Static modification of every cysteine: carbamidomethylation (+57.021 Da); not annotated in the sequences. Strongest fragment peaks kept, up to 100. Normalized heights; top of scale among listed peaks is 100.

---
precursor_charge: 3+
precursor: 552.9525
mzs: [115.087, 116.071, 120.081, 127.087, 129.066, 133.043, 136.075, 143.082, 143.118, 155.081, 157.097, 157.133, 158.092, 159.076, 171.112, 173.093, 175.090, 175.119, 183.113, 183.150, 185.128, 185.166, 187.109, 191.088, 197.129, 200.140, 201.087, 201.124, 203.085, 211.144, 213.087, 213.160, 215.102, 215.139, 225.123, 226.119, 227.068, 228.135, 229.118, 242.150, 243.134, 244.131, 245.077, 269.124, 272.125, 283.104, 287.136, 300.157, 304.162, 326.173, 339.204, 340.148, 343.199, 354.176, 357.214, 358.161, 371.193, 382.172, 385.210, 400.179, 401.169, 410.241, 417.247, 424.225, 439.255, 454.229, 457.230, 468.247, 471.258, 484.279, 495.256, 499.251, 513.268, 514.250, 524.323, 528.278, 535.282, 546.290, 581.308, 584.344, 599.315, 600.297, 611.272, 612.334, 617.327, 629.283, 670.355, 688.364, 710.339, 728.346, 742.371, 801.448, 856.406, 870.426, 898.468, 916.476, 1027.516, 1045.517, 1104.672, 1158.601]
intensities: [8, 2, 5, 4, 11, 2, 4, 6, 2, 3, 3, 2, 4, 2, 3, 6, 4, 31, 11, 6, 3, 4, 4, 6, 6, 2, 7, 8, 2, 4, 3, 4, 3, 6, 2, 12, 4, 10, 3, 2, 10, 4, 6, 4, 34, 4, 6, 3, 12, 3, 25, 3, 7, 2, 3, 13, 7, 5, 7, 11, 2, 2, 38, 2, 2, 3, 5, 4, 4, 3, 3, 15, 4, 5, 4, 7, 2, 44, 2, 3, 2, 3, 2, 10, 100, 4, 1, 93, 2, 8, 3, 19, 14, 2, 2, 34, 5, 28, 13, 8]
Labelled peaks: y5 617.327 | y6 688.364 | y4 546.290 | y3 417.247 | y8 916.476 | internal VGD 272.125 | y1 175.119 | y9 1045.517 | y7 801.448 | b6 499.251 | b9 856.406 | internal LED 358.161 | y2 304.162 | b5 400.179 | b2 129.066 | b3 228.135 | b7 612.334 | internal LE 243.134 | y10 1158.601 | internal AA-CO 115.087 | internal DL-CO 201.124 | internal AE 201.087 | y4-H2O 528.278 | internal GDVL 385.210 | internal VGDV 371.193 | y2-NH3 287.136 | internal LE-CO 215.139 | internal ED 245.077 | internal AE-CO 173.093 | internal AA 143.082 | y9-H2O 1027.516 | b5-H2O 382.172 | internal DVLE 457.230 | internal DV-CO 187.109 | a6 471.258 | internal ED-H2O 227.068 | internal VL-CO 185.166 | y1-NH3 158.092 | internal VL 213.160 | internal DL 229.118 | internal LED-H2O 340.148 | internal DV 215.102 | internal DLA 300.157 | internal LA 185.128 | internal AV 171.112 | internal VG 157.097 | a7 584.344 | y5-NH3 600.297 | internal LA-CO 157.133 | internal AV-CO 143.118 | a3 200.140 | internal LE-H2O 225.123 | y8-H2O 898.468 | y5-H2O 599.315 | y6-H2O 670.355
Putative peptide: GAVGDVLEDLAAELER (prob. 99%)
Chemical formula: C70H117N19O27 | Monoisotopic mass: 1655.8366 Da | Bonds covered: 13 of 15 | Measured neutral mass: 1655.836 Da

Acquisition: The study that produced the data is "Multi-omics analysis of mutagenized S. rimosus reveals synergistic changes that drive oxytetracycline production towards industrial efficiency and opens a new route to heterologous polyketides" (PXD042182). In terms of species, the sample is from Streptomyces rimosus subsp. rimosus. The sample: material: cells. Enzyme: trypsin. The spectra were recorded on Q Exactive HF. These are deconvoluted peaks, so an ion of higher charge, the precursor included, can appear at its 1+ m/z.